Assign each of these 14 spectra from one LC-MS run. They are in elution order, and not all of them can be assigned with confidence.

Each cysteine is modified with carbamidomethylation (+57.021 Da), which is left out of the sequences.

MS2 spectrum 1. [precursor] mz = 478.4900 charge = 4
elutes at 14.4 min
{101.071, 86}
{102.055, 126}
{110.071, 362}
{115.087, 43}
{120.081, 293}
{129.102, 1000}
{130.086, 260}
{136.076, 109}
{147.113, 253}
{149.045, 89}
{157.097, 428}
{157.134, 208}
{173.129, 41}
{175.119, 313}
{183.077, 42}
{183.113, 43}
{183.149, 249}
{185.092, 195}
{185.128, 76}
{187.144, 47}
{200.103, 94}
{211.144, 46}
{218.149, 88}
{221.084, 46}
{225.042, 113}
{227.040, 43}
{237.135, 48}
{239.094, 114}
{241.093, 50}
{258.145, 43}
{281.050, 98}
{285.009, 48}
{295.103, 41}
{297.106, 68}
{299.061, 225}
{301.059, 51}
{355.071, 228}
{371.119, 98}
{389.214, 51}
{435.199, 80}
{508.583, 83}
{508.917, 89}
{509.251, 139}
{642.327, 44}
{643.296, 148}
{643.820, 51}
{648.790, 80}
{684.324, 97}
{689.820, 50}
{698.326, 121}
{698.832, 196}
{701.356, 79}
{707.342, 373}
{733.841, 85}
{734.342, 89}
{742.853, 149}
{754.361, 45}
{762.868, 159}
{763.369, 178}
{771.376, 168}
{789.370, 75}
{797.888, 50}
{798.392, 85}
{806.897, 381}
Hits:
1. SPLAQMEEERREHVAK at M+1 (confidence 85%)
2. SPLAQ[+0.9840]MEEERREHVAK (confidence 5%)
The 1 Da shift has two readings: isotope or deamidation.
Modifications: none
Explained intensity: 49%
Peak assignments, taking the likeliest candidate: 129.102 [y1-H2O], 157.097 [a2], 806.897 [y13++], 707.342 [y11++], 110.071 [immonium H], 130.086 [y1-NH3], 147.113 [y1], 698.832 [y11-NH3++], 185.092 [b2], 763.369 [y12-NH3++ isotope], 771.376 [y12++], 762.868 [y12-NH3++], 102.055 [immonium E], 218.149 [y2], 101.071 [immonium Q], 798.392 [y13-H2O++ isotope], 797.888 [y13-H2O++]

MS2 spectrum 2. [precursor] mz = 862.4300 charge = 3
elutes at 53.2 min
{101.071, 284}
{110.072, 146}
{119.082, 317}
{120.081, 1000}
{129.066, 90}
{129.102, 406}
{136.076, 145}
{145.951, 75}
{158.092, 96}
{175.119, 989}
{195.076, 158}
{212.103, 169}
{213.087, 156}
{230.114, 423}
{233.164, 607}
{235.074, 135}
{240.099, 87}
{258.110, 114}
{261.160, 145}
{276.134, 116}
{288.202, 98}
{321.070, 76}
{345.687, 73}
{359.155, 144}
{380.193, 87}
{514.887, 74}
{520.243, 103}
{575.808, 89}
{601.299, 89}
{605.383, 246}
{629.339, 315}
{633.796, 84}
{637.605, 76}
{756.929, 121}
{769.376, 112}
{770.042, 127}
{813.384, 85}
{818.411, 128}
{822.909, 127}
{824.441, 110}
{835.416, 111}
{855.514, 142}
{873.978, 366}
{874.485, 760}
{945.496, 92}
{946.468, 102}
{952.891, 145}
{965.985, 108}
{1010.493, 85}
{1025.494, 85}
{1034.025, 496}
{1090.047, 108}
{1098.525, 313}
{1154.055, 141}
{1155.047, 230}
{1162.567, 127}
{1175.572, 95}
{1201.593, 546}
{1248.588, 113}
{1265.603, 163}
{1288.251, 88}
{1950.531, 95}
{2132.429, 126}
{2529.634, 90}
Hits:
1. LFQECCPHSTDRVVLIGGKPDR at M+1 (confidence 90%)
Modifications: only the fixed ones
Explained intensity: 58%
Peak assignments: 120.081 [immonium F], 175.119 [y1], 874.485 [y16++ isotope], 233.164 [a2], 1034.025 [y18++], 230.114 [int(QE-CO)], 873.978 [y16++], 629.339 [y6], 1098.525 [y19++], 101.071 [immonium Q], 605.383 [y11++], 213.087 [int(PD)], 110.072 [immonium H], 261.160 [b2], 855.514 [y8], 1154.055 [y20-NH3++], 1162.567 [y20++], 756.929 [y14++], 276.134 [int(FQ)], 258.110 [int(QE)], 158.092 [y1-NH3], 945.496 [y17-NH3++], 240.099 [int(QE-H2O)], 1025.494 [y18-NH3++], 321.070 [int(CC)]

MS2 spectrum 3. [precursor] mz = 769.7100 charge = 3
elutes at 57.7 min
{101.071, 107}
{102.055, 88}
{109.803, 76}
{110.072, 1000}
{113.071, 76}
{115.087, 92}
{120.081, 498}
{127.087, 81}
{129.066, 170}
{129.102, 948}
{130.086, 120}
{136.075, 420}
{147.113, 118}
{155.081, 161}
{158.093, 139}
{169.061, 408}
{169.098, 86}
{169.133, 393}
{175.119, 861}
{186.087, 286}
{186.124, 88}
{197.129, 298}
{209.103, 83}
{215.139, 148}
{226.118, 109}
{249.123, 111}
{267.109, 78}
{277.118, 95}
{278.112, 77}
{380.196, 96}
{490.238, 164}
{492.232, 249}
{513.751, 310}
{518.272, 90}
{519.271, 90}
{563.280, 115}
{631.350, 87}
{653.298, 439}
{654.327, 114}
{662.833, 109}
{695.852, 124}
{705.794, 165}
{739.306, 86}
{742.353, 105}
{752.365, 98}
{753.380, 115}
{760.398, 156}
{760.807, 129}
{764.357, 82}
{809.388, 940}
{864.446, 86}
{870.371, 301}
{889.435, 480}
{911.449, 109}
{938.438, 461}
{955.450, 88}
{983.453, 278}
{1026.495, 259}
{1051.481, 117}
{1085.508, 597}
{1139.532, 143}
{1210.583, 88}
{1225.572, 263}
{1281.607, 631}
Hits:
1. GQSTGKGPPQSPVFEGVYNNSR at M+1 (confidence 55%)
2. GQSTGKGPPQ[+0.9840]SPVFEGVYNNSR (confidence 30%)
The 1 Da shift has two readings: isotope or deamidation.
Peak assignments, taking the likeliest candidate: 809.388 [y7], 175.119 [y1], 1281.607 [y11], 1085.508 [y9], 120.081 [immonium F], 938.438 [y8], 653.298 [y5], 136.075 [immonium Y], 169.061 [b2-NH3], 186.087 [b2], 490.238 [y4], 158.093 [a2], 101.071 [immonium Q], 752.365 [y6], 102.055 [immonium E]

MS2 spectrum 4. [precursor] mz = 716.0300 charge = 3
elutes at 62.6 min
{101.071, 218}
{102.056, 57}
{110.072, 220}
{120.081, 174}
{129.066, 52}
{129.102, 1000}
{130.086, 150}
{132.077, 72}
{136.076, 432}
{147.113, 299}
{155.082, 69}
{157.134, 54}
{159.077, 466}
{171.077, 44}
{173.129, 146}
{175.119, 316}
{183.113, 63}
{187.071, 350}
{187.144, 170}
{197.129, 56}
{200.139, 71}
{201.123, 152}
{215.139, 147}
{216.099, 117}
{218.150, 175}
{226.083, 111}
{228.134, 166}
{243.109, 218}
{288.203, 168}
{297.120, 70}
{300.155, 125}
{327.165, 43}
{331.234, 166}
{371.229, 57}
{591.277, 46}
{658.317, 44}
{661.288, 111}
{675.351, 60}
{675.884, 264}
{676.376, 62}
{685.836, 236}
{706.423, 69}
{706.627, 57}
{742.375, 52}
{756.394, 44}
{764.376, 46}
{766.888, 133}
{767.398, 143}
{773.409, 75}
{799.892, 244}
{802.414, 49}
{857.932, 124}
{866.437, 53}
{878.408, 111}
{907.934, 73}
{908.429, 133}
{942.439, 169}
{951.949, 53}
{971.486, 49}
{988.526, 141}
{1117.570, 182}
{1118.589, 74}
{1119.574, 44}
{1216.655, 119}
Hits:
1. DALNQATSQVESKQNAELAK at M+1 (confidence 80%)
2. DALN[+0.9840]QATSQVESKQNAELAK (confidence 5%)
The 1 Da shift has two readings: isotope or deamidation.
Peak assignments, taking the likeliest candidate: 129.102 [y1-H2O], 159.077 [a2], 187.071 [b2], 147.113 [y1], 101.071 [immonium Q], 1117.570 [y10], 218.150 [y2], 331.234 [y3], 201.123 [y2-NH3], 130.086 [y1-NH3], 988.526 [y9], 766.888 [y14++], 908.429 [b17++ isotope], 300.155 [b3], 857.932 [y16-NH3++], 1216.655 [y11], 773.409 [y7], 907.934 [b17++], 200.139 [y2-H2O], 102.056 [immonium E], 866.437 [y16++], 971.486 [y18-NH3++], 802.414 [y15++], 756.394 [y7-NH3]

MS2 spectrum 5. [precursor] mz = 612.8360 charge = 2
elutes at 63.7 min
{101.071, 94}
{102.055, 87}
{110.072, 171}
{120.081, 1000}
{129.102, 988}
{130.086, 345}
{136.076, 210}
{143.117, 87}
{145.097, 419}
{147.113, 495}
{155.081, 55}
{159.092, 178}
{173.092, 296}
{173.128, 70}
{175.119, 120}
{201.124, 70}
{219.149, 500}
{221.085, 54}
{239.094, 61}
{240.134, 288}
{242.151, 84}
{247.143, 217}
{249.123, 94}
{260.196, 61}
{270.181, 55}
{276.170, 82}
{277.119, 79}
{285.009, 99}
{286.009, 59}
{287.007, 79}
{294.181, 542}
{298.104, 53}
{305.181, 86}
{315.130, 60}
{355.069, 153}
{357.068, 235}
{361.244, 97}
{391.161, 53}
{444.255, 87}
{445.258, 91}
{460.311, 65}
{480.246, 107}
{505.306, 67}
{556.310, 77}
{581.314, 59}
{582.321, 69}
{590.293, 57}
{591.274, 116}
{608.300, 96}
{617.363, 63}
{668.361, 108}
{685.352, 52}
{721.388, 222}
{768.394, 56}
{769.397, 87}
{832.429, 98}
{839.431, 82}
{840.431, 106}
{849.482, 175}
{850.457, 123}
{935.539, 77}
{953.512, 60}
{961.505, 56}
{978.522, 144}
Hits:
1. VFEKLQADFK (confidence 99%)
Modifications: none
Explained intensity: 56%
Peak assignments: 120.081 [immonium F], 129.102 [y1-H2O], 294.181 [y2], 219.149 [a2], 147.113 [y1], 130.086 [y1-NH3], 721.388 [y6], 247.143 [b2], 849.482 [y7], 978.522 [y8], 591.274 [y5-NH3], 480.246 [y4], 608.300 [y5], 249.123 [int(FE-CO)], 101.071 [immonium Q], 102.055 [immonium E], 242.151 [int(LQ)], 276.170 [y2-H2O], 277.119 [int(FE)], 617.363 [b5], 315.130 [int(QAD)], 590.293 [y5-H2O], 961.505 [y8-NH3]

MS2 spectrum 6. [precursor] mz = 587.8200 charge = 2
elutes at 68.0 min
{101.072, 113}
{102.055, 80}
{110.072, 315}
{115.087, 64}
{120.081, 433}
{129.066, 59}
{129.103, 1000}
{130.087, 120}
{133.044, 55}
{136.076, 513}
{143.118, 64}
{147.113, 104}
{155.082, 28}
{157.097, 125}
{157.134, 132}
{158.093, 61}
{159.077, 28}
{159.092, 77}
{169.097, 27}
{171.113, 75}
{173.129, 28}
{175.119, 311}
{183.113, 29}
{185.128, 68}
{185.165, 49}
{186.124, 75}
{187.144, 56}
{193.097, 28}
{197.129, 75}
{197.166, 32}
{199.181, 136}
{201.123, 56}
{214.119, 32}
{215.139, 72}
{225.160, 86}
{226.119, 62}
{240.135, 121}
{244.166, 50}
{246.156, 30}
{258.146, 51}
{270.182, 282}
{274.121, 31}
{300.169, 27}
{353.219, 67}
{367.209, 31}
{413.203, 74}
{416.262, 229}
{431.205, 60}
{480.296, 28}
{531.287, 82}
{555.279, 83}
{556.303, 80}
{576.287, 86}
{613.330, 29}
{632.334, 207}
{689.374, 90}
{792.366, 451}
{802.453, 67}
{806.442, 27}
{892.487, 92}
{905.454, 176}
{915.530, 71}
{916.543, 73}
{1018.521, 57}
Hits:
1. GVLLCTDVAAR (confidence 90%)
Modifications: only the fixed ones
Explained intensity: 43%
Peak assignments: 129.103 [a2], 792.366 [y7], 175.119 [y1], 270.182 [b3], 416.262 [y4], 632.334 [y6], 905.454 [y8], 157.097 [b2], 531.287 [y5], 171.113 [int(VA)], 143.118 [int(VA-CO)], 158.093 [y1-NH3], 133.044 [immonium C(cam)], 274.121 [int(LC)], 246.156 [y2], 300.169 [y3-NH3]

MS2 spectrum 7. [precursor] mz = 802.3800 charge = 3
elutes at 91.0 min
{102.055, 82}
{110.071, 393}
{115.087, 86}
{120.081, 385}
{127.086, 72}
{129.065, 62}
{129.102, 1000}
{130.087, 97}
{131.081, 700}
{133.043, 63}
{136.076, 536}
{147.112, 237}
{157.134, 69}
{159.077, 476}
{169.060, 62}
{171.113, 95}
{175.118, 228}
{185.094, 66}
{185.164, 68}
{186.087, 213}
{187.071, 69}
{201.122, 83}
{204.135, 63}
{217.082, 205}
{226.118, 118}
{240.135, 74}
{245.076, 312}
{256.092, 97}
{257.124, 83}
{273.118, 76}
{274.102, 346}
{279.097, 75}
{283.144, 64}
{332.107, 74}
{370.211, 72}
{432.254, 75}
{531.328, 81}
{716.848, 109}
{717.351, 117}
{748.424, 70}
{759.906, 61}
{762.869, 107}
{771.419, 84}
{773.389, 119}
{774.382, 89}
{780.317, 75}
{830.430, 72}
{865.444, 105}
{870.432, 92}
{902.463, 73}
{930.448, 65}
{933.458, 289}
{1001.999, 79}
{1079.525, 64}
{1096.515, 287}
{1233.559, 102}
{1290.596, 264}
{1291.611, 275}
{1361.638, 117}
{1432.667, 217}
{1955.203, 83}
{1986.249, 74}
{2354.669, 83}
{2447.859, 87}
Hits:
1. SADESGQ[+0.9840]ALLAAGHYASDEVREK (confidence 98%)
Modifications: deamidation on Q7
Explained intensity: 67%
Peak assignments: 129.102 [y1-H2O], 131.081 [a2], 136.076 [immonium Y], 159.077 [b2], 110.071 [immonium H], 274.102 [b3], 245.076 [int(DE)], 933.458 [y8], 1096.515 [y9], 1291.611 [b14-H2O], 1290.596 [y11], 147.112 [y1], 1432.667 [y13], 217.082 [int(ES)], 773.389 [y14++], 1361.638 [y12], 717.351 [y13++ isotope], 716.848 [y13++], 865.444 [y16++], 130.087 [y1-NH3], 256.092 [b3-H2O], 102.055 [immonium E], 531.328 [y4], 1001.999 [y19++], 432.254 [y3], 332.107 [int(DES)], 187.071 [int(AD)], 129.065 [int(AG)]

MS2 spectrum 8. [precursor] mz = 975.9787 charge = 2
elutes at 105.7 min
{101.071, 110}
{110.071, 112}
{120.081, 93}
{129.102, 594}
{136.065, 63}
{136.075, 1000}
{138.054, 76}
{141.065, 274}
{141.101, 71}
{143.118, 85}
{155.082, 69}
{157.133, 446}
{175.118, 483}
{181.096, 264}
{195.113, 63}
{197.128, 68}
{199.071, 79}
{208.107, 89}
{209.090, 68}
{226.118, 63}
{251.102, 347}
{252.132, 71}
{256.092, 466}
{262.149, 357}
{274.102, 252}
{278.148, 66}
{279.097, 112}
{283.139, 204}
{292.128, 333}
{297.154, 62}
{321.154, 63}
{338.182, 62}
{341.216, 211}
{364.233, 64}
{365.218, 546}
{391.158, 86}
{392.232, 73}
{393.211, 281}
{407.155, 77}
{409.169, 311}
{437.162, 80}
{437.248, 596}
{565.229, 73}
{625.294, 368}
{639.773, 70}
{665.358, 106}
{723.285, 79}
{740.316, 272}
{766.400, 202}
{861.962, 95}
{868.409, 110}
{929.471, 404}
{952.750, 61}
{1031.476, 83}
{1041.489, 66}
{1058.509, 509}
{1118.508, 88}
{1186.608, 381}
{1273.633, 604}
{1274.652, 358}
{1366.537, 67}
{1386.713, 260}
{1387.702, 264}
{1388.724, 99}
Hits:
1. GTDYQLSKEYTLDVYR (confidence 99%)
Modifications: none
Explained intensity: 53%
Peak assignments: 136.075 [immonium Y], 1273.633 [y10], 437.248 [y3], 1058.509 [y8], 175.118 [y1], 256.092 [b3-H2O], 929.471 [y7], 1186.608 [y9], 251.102 [int(DY-CO)], 292.128 [int(YQ)], 409.169 [a4], 141.065 [b2-H2O], 1386.713 [y11], 274.102 [b3], 766.400 [y6], 279.097 [int(DY)], 101.071 [immonium Q], 665.358 [y5], 437.162 [b4], 407.155 [int(DYQ)], 565.229 [b5], 1041.489 [y8-NH3], 321.154 [y2-NH3], 338.182 [y2]

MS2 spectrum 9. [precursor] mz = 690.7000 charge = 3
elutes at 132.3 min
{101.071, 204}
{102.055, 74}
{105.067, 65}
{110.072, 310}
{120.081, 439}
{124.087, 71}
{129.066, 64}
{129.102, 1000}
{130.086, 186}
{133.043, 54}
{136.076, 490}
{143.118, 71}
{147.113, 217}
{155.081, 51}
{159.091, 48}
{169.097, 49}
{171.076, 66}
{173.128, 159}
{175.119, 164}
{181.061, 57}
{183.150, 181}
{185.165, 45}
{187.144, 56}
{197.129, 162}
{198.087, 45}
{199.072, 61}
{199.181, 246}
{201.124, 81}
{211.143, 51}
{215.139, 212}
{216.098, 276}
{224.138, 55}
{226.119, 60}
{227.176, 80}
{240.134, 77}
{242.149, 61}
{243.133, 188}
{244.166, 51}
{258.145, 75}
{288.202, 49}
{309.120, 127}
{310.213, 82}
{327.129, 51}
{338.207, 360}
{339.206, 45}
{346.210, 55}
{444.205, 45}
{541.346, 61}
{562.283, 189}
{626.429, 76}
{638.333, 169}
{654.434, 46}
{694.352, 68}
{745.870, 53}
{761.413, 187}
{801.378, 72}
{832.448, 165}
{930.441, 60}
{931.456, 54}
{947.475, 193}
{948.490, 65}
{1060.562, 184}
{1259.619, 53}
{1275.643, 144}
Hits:
1. [-17.0265]-QLLLESQSQLDAAKSEAQK (confidence 90%)
Modifications: cyclisation to pyroglutamate on the N-terminus
Explained intensity: 45%
Peak assignments: 129.102 [y1-H2O], 338.207 [b3], 147.113 [y1], 101.071 [immonium Q], 947.475 [y9], 562.283 [y5], 761.413 [y7], 130.086 [y1-NH3], 1060.562 [y10], 638.333 [y12++], 832.448 [y8], 197.129 [a2], 1275.643 [y12], 310.213 [a3], 258.145 [y2-NH3], 102.055 [immonium E], 801.378 [y15-H2O++], 930.441 [y9-NH3], 346.210 [y3], 745.870 [y14++], 444.205 [int(SQLD)]

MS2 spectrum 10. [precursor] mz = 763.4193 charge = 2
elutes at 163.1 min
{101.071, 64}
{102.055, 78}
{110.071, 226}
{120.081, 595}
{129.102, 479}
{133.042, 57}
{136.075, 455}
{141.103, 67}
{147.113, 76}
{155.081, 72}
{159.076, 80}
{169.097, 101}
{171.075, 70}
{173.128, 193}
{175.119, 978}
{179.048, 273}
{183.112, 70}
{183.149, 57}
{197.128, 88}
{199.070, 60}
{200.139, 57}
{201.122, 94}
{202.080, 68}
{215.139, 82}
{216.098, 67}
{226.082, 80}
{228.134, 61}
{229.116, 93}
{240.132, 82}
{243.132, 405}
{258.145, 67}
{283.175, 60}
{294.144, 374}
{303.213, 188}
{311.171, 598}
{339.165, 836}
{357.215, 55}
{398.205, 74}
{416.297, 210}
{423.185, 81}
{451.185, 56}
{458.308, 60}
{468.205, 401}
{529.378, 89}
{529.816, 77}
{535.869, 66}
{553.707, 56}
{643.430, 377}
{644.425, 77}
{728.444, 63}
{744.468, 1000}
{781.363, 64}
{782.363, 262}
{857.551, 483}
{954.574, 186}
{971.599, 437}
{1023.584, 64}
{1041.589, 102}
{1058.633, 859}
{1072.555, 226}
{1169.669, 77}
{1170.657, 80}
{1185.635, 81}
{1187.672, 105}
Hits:
1. [-17.0265]-QNLESNLTNLIKR (confidence 99%)
Modifications: cyclisation to pyroglutamate on the N-terminus
Explained intensity: 64%
Peak assignments: 744.468 [y6], 175.119 [y1], 1058.633 [y9], 339.165 [b3], 311.171 [a3], 857.551 [y7], 971.599 [y8], 243.132 [int(LE)], 468.205 [b4], 643.430 [y5], 782.363 [b7], 416.297 [y3], 303.213 [y2], 954.574 [y8-NH3], 1187.672 [y10], 1041.589 [y9-NH3], 529.378 [y4], 197.128 [int(LT-H2O)], 215.139 [int(LT)], 226.082 [b2], 1170.657 [y10-NH3], 102.055 [immonium E], 1169.669 [y10-H2O], 529.816 [y9++], 202.080 [int(SN)], 216.098 [int(TN)], 101.071 [immonium Q], 228.134 [int(NL)], 200.139 [int(NL-CO)], 451.185 [b4-NH3]

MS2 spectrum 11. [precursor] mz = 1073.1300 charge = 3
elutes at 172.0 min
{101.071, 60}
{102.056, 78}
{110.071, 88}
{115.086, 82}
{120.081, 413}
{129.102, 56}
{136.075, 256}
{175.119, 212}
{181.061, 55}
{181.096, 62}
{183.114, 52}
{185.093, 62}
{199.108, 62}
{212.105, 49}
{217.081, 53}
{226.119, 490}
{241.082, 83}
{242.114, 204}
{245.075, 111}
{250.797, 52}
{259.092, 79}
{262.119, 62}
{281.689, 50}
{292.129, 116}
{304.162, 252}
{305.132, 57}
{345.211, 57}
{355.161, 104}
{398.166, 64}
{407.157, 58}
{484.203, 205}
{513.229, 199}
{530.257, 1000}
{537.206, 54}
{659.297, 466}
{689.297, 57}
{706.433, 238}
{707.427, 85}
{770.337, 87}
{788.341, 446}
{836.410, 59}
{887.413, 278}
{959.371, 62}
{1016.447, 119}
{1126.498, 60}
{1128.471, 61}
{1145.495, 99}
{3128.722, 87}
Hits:
1. YQDEVFGGFVTEPQEESEEEVEEPEER at M+1 (confidence 90%)
Modifications: none
Explained intensity: 75%
Peak assignments: 530.257 [y4], 226.119 [int(PQ)], 659.297 [y5], 788.341 [y6], 120.081 [immonium F], 887.413 [y7], 136.075 [immonium Y], 304.162 [y2], 175.119 [y1], 484.203 [int(EPQE)], 513.229 [y4-NH3], 1016.447 [y8], 292.129 [b2], 245.075 [int(DE)], 355.161 [int(EPQ)], 1145.495 [y9], 770.337 [y6-H2O], 241.082 [int(EE-H2O)], 259.092 [int(EE)], 102.056 [immonium E], 262.119 [int(FGG)], 1128.471 [y9-NH3], 101.071 [immonium Q], 407.157 [b3], 217.081 [int(ES)]

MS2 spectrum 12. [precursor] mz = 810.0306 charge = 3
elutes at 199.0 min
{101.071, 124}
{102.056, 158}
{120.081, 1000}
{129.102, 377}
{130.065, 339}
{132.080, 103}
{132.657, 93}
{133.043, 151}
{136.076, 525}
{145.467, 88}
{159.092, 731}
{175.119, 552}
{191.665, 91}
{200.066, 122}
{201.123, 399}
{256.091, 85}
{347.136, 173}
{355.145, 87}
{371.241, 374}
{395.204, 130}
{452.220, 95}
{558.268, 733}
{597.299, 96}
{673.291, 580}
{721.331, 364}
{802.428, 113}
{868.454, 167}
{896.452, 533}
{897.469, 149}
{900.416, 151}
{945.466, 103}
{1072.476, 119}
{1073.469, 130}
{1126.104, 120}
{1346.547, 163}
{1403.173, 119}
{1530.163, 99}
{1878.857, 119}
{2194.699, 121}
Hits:
1. DLPRDWLWGGCGDNIDYGYR (confidence 90%)
Modifications: only the fixed ones
Explained intensity: 50%
Peak assignments: 558.268 [y4], 159.092 [immonium W], 673.291 [y5], 175.119 [y1], 896.452 [b7], 136.076 [immonium Y], 201.123 [a2], 1346.547 [y12], 900.416 [y7], 133.043 [immonium C(cam)], 395.204 [y3], 1072.476 [y9], 597.299 [b5]

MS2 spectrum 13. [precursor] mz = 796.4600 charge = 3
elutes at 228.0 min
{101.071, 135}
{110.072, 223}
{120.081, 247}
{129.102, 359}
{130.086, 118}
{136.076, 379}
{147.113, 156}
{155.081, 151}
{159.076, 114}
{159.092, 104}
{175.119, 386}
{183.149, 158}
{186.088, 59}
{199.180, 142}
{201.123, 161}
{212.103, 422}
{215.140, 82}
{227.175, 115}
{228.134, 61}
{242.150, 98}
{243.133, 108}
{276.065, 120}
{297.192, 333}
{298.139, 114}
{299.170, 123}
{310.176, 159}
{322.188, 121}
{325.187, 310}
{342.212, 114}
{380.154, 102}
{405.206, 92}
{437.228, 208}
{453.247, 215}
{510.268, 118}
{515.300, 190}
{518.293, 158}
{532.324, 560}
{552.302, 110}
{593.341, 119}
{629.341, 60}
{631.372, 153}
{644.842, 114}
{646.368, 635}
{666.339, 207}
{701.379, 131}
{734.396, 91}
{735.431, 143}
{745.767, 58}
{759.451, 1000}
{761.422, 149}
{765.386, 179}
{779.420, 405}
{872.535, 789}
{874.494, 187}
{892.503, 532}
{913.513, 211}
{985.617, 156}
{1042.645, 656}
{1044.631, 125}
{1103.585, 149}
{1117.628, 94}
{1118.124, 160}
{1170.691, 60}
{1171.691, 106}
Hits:
1. IWHTQLLPGGLQGLILNPIFR at M+1 (confidence 50%)
2. IWHTQLLPGGLQ[+0.9840]GLILNPIFR (confidence 40%)
The 1 Da shift has two readings: isotope or deamidation.
Peak assignments, taking the likeliest candidate: 759.451 [y6], 872.535 [y7], 1042.645 [y9], 646.368 [y5], 532.324 [y4], 892.503 [b7], 212.103 [int(NP)], 779.420 [b6], 175.119 [y1], 325.187 [int(LNP)], 120.081 [immonium F], 110.072 [immonium H], 453.247 [int(PGGLQ)], 437.228 [b3], 666.339 [b5], 515.300 [y4-NH3], 874.494 [b7-H2O], 985.617 [y8], 155.081 [int(PG)], 199.180 [int(LL-CO)], 101.071 [immonium Q], 701.379 [b13++], 299.170 [int(GLQ)], 322.188 [y2], 510.268 [int(PGGLQG)], 227.175 [int(LL)], 552.302 [b10++], 1171.691 [y10 isotope], 159.092 [immonium W], 242.150 [int(QL)], 228.134 [int(LN)], 629.341 [y5-NH3], 1170.691 [y10], 186.088 [int(QG)]

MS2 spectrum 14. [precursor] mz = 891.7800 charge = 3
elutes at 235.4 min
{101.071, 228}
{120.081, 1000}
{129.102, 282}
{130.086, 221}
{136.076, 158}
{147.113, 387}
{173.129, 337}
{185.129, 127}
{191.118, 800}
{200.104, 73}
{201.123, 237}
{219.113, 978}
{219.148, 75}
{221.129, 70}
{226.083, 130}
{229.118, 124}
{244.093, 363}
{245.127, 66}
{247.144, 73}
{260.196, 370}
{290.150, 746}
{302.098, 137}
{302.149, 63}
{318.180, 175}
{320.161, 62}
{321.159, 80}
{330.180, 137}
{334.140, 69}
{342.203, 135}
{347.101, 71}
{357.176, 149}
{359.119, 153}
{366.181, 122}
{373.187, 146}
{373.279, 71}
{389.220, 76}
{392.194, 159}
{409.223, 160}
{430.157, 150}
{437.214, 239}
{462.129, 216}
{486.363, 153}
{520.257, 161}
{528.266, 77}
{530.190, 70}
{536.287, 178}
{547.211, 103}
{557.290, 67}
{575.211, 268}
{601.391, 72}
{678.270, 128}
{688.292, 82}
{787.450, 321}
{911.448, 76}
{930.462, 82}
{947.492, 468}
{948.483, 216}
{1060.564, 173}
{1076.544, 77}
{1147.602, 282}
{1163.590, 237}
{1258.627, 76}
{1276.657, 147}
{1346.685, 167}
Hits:
1. AFAFVTFADDQIAQSLCGEDLIIK at M+1 (confidence 85%)
Modifications: only the fixed ones
Explained intensity: 79%
Peak assignments: 120.081 [immonium F], 219.113 [b2], 191.118 [a2], 290.150 [b3], 947.492 [y8], 147.113 [y1], 260.196 [y2], 244.093 [int(DQ)], 173.129 [int(VT-CO)], 787.450 [y7], 1147.602 [y10], 129.102 [y1-H2O], 437.214 [b4], 201.123 [int(VT)], 101.071 [immonium Q], 130.086 [y1-NH3], 462.129 [int(CGED)], 536.287 [b5], 318.180 [int(AFV)], 1060.564 [y9], 1346.685 [y12], 409.223 [a4], 359.119 [int(DDQ)], 486.363 [y4], 430.157 [int(ADDQ)], 357.176 [int(DQI)], 302.098 [int(ADD)], 342.203 [int(DLI)], 185.129 [int(IA)], 229.118 [int(DL)], 366.181 [int(FAF)], 930.462 [y8-NH3], 1258.627 [y11-NH3], 219.148 [int(FV-CO)], 200.104 [int(AQ)], 247.144 [int(FV)], 601.391 [y5], 373.279 [y3], 347.101 [int(CGE)], 334.140 [int(FAD)], 302.149 [int(TFA-H2O)], 320.161 [int(TFA)]

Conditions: The sample originates from Homo sapiens. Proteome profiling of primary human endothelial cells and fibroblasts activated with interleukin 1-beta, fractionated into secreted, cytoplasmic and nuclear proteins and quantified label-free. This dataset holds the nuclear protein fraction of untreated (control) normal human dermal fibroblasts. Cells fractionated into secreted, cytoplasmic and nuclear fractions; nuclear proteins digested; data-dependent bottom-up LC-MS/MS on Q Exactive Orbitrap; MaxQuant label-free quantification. The digestion used trypsin. Fragmentation by HCD.